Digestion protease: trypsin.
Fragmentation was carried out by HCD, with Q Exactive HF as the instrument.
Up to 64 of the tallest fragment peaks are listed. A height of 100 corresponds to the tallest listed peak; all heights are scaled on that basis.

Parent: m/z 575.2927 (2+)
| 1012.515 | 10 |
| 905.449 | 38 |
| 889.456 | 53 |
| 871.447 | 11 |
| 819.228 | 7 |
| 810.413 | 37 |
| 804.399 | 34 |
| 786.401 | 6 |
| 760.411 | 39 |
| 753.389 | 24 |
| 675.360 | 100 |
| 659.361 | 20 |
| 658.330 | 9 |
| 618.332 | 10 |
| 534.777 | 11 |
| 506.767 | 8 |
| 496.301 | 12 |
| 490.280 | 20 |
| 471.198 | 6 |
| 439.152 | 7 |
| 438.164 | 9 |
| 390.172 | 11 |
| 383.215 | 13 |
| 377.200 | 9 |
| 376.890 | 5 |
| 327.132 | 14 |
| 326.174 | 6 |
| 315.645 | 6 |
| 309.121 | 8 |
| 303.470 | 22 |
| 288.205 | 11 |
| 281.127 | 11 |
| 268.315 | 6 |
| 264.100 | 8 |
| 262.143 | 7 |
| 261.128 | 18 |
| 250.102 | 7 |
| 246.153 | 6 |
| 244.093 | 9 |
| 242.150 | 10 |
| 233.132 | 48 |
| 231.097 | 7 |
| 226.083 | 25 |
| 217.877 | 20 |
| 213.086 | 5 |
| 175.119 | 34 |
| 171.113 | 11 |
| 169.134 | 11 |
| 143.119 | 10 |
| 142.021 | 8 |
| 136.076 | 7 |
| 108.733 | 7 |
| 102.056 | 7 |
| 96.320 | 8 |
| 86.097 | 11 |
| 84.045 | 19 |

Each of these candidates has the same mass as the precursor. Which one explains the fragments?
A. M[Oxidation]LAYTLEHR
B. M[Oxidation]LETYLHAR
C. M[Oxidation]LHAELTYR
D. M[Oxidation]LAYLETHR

Option B.

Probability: 0.99
Fragment ions:
y1	175.12
y2	246.15
y3	383.22
y4	496.30
y5	659.36
y6	760.41
y7	889.46
b2	261.13
b3	390.17
y7-H2O	871.45
b3-CH4SO	326.17
a2	233.13
imm E-H2O	84.05
imm L/I	86.10
imm E	102.06
imm Y	136.08